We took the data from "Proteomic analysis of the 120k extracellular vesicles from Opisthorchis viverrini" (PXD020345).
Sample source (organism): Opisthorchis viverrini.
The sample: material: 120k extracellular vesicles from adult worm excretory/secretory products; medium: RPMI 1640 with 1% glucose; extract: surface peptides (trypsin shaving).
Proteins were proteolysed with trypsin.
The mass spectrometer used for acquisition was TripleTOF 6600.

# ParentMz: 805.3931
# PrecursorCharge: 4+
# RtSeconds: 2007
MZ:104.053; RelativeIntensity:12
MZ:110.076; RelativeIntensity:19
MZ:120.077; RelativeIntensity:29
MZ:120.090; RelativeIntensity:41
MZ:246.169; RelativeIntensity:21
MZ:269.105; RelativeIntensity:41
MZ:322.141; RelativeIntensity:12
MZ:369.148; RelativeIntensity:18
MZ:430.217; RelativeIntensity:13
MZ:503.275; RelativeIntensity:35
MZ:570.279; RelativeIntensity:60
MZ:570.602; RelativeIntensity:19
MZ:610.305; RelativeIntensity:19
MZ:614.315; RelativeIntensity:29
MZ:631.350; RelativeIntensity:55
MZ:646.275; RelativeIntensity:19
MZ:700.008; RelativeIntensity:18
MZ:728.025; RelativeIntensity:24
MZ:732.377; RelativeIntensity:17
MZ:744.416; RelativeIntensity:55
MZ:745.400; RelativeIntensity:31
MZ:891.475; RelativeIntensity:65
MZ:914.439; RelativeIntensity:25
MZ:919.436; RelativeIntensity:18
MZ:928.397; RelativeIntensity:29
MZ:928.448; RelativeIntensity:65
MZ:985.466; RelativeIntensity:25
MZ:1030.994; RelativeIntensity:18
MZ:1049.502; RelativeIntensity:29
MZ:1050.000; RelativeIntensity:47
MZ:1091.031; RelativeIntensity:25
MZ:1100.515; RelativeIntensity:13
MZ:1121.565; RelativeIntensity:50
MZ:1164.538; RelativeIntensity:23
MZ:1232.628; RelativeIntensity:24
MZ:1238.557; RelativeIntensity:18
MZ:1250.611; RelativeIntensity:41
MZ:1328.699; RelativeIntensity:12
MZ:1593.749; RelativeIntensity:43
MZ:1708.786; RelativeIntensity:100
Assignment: MHHIAGEHRDPALQDFIETEFLQEQVK
Estimated confidence: fairly high, 90%
Close rivals: none
Modified residues: none; Molecular formula: C142H216N40O44S; Precursor error: -5.6 ppm; Bond coverage: 10 of 26; Protein: Ferritin-like protein (X801_05009, A0A1S8WX80); Protein positions: 114-140; Species: Opisthorchis viverrini; Precursor neutral mass: 3217.543 Da
Ions assigned:
y4 503.275
y5 631.350
y6 744.416
y7 891.475
y9 1121.565
y10 1250.611
b2 269.105
b14 1593.749
b15 1708.786
b15+++ 570.279
b16++ 928.448
b18++ 1049.502
b18+++ 700.008
b20++ 1164.538
y5-NH3 614.315
y10-H2O 1232.628
b16-H2O++ 919.436
b19-H2O++ 1091.031
imm M 104.053
imm F 120.077
b18++ isotope 1050.000